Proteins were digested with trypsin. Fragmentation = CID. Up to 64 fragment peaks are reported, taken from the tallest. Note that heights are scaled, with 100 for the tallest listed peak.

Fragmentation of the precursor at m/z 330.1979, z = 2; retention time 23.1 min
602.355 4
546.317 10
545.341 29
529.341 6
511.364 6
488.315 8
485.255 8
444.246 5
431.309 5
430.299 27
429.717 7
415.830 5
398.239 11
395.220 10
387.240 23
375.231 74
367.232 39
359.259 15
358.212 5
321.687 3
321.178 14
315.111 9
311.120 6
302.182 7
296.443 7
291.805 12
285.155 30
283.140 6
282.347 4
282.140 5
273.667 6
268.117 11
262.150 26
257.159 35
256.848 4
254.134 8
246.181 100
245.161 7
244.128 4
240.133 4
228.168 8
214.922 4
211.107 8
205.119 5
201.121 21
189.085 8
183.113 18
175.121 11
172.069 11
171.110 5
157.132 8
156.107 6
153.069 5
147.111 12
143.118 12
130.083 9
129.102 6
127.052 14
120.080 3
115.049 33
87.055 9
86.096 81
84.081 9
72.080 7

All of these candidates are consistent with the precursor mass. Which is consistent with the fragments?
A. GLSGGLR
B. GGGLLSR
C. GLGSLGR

GGGLLSR, listed as B.

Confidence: 0.90
Ions assigned: {"imm L/I": 86.096, "a2": 87.055, "b2": 115.049, "b3": 172.069, "y1": 175.121, "a4": 257.159, "y2": 262.150, "b4": 285.155, "precursor-17^2": 321.687, "y3-17": 358.212, "y3": 375.231, "b5": 398.239, "y4": 488.315, "y5": 545.341, "y6": 602.355}